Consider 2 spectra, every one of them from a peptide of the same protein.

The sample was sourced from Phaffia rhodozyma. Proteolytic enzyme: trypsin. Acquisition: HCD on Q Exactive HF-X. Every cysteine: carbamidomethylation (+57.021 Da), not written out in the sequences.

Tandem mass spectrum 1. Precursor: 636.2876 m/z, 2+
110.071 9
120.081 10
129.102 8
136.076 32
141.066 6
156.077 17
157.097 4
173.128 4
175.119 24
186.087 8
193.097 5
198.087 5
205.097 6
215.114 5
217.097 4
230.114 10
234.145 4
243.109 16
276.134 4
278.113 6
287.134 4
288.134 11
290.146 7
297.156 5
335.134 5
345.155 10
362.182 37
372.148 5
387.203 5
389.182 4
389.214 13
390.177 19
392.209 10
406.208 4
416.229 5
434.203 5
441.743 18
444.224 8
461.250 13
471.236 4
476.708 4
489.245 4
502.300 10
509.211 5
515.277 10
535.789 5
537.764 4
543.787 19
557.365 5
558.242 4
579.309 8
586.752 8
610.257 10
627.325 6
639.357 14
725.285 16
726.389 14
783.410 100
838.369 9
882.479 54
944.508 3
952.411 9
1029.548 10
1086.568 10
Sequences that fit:
- VGYNLDTHSEH, 98%
Fragment assignments: immonium H = 110.07, a2 = 129.10, immonium Y = 136.08, y1 = 156.08, b2 = 157.10, int. GYN = 335.13, y3 = 372.15, a4 = 406.21, b4 = 434.20, y8^2+ = 476.71, y4 = 509.21, y9^2+ = 558.24, y10^2+ = 586.75, y5 = 610.26, y6 = 725.29, y7 = 838.37, y8 = 952.41

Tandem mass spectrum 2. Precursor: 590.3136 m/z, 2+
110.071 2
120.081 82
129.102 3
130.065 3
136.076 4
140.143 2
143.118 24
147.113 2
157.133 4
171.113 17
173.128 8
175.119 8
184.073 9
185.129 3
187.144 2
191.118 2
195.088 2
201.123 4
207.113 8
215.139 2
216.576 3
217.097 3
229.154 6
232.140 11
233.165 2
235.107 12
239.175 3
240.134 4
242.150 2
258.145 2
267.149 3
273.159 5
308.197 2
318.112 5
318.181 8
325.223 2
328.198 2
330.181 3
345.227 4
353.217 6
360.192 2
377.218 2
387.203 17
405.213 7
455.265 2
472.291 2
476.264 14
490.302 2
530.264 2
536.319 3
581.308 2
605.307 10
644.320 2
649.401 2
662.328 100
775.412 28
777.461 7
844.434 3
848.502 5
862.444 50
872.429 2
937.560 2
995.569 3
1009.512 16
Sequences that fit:
- GLFSIGEMIGR, 99%
Fragment assignments: immonium F = 120.08, a2 = 143.12, b2 = 171.11, int. SI-28 = 173.13, y1 = 175.12, int. SI = 201.12, int. FS-28 = 207.11, int. FS-18 = 217.10, y2 = 232.14, int. FS = 235.11, int. SIG-18 = 240.13, int. SIG = 258.15, int. GEM = 318.11, b3 = 318.18, y3-17 = 328.20, y3 = 345.23, a4 = 377.22, b4-18 = 387.20, b4 = 405.21, y4 = 476.26, precursor-18^2+ = 581.31, y5 = 605.31, y6-18 = 644.32, y6 = 662.33, y7 = 775.41, y8-18 = 844.43, y8 = 862.44, y9 = 1009.51

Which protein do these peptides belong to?
Mitochondrial F1F0-ATP synthase, subunit g/ATP20 (A0A0F7SHX1).

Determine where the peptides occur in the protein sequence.
GLFSIGEMIGR (132-142), VGYNLDTHSEH (146-156).

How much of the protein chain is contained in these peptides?
22 of its 156 residues (14%).